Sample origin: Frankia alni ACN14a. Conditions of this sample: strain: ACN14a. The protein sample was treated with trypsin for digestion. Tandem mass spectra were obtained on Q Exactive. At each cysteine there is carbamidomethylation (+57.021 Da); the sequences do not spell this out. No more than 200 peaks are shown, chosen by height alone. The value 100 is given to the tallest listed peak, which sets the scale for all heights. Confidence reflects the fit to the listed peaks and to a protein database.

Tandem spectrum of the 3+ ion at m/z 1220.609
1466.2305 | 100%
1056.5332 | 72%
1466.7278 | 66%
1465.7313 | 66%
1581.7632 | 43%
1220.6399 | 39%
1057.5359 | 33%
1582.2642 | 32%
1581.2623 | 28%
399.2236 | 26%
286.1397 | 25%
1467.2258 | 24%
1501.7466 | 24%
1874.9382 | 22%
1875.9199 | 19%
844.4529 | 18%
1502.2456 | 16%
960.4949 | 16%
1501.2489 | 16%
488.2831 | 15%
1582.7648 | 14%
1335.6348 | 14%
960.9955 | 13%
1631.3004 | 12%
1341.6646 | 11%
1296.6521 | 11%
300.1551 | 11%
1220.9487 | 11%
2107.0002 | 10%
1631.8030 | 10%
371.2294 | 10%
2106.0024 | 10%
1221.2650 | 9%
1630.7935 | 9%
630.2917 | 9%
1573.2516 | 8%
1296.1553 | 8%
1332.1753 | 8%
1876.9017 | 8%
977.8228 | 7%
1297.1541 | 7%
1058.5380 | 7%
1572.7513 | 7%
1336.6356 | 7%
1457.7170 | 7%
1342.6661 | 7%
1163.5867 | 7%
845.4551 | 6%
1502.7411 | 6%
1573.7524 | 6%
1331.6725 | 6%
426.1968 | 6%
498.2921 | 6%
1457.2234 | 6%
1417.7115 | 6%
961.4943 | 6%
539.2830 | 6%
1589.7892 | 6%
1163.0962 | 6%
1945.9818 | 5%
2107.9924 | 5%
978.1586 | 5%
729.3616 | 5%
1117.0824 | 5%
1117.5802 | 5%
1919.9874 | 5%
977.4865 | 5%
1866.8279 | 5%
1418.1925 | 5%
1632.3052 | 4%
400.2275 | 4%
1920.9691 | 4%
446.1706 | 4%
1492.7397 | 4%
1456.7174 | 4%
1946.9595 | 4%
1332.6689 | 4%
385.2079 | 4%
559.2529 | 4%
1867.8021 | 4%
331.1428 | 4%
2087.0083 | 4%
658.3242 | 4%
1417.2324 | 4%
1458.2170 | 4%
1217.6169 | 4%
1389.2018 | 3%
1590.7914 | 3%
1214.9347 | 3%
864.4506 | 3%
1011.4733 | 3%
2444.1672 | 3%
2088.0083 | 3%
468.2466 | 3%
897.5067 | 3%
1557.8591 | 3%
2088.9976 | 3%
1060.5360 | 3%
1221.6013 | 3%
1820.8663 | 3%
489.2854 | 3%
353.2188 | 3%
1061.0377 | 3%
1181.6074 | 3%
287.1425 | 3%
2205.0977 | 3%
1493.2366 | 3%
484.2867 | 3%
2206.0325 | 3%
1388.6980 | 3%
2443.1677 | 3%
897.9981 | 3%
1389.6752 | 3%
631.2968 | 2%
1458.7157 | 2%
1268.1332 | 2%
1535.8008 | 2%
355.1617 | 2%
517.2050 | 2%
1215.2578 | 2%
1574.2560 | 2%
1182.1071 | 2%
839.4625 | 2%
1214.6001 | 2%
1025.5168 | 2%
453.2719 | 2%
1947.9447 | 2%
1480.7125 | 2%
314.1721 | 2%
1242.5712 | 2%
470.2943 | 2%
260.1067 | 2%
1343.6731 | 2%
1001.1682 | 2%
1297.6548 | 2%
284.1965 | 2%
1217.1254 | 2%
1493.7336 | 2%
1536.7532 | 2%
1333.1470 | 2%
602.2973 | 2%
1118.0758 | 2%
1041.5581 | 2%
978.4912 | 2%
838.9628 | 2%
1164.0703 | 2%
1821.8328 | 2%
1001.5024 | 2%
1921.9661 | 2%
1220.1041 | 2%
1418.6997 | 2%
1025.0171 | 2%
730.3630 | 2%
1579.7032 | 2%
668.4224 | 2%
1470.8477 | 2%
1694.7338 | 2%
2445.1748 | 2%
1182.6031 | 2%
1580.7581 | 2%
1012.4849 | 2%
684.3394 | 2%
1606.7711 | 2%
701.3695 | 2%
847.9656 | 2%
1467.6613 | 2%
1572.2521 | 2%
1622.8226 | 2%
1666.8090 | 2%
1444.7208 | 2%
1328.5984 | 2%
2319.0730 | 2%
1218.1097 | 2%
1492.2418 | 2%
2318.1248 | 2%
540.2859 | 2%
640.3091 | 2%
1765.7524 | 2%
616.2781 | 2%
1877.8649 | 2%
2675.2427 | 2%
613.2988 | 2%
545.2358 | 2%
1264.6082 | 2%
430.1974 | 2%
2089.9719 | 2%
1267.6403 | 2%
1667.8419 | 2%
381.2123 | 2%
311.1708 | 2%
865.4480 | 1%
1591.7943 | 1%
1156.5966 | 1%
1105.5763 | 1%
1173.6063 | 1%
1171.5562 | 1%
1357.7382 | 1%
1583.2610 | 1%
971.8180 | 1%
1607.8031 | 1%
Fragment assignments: 488.2831 y4; 844.4529 y8; 1056.5332 y10; 1171.5562 y11; 1341.6646 y13; 1919.9874 y18; 960.4949 y18(2+); 1025.0171 y19(2+); 1060.5360 y20(2+); 1117.0824 y21(2+); 1181.6074 y22(2+); 1217.1254 y23(2+); 1267.6403 y24(2+); 1296.1553 y25(2+); 1331.6725 y26(2+); 1388.6980 y27(2+); 1465.7313 y29(2+); 1501.2489 y30(2+); 1581.2623 y31(2+); 1630.7935 y32(2+); 286.1397 b3; 399.2236 b4; 498.2921 b5; 658.3242 b6; 729.3616 b7; 1492.2418 y30-H2O(2+); 1492.7397 y30-NH3(2+); 1572.2521 y31-H2O(2+); 1572.7513 y31-NH3(2+); 381.2123 b4-H2O; 640.3091 b6-H2O; 371.2294 a4; 470.2943 a5; 701.3695 a7; 1214.6001 p-NH3(3+); 260.1067 int(VC); 284.1965 int(ALV); 300.1551 int(DAL); 314.1721 int(AEL); 331.1428 int(VCA); 385.2079 int(AELA); 287.1425 b3 isotope; 400.2275 b4 isotope; 489.2854 y4 isotope; 730.3630 b7 isotope; 845.4551 y8 isotope; 960.9955 y18(2+) isotope; 961.4943 y18(2+) 2nd isotope; 1025.5168 y19(2+) isotope; 1057.5359 y10 isotope; 1058.5380 y10 2nd isotope; 1061.0377 y20(2+) isotope; 1117.5802 y21(2+) isotope; 1118.0758 y21(2+) 2nd isotope; 1182.1071 y22(2+) isotope; 1182.6031 y22(2+) 2nd isotope; 1214.9347 p-NH3(3+) isotope; 1217.6169 y23(2+) isotope; 1218.1097 y23(2+) 2nd isotope; 1268.1332 y24(2+) isotope; 1296.6521 y25(2+) isotope; 1297.1541 y25(2+) 2nd isotope; 1297.6548 y25(2+) 3rd isotope; 1332.1753 y26(2+) isotope; 1332.6689 y26(2+) 2nd isotope; 1342.6661 y13 isotope; 1343.6731 y13 2nd isotope; 1389.2018 y27(2+) isotope; 1466.2305 y29(2+) isotope; 1466.7278 y29(2+) 2nd isotope; 1467.2258 y29(2+) 3rd isotope; 1493.2366 y30-NH3(2+) isotope; 1493.7336 y30-NH3(2+) 2nd isotope; 1501.7466 y30(2+) isotope; 1502.2456 y30(2+) 2nd isotope; 1502.7411 y30(2+) 3rd isotope; 1573.2516 y31-NH3(2+) isotope; 1573.7524 y31-NH3(2+) 2nd isotope; 1574.2560 y31-NH3(2+) 3rd isotope; 1581.7632 y31(2+) isotope; 1582.2642 y31(2+) 2nd isotope; 1582.7648 y31(2+) 3rd isotope; 1631.3004 y32(2+) isotope; 1631.8030 y32(2+) 2nd isotope; 1632.3052 y32(2+) 3rd isotope
Interpretation: VDALVCAPGNAGTAELAEPRPLDVADPDAVADLAER selected as M+1
Probability correct: 90%
Modifications: only the fixed ones | Chemical formula: C155H252N44O56S | Calculated mass: 3657.7945 Da | Matched intensity: 68% | Bond coverage: 20 of 35 | Precursor neutral mass: 3658.805 Da (M+1 peak)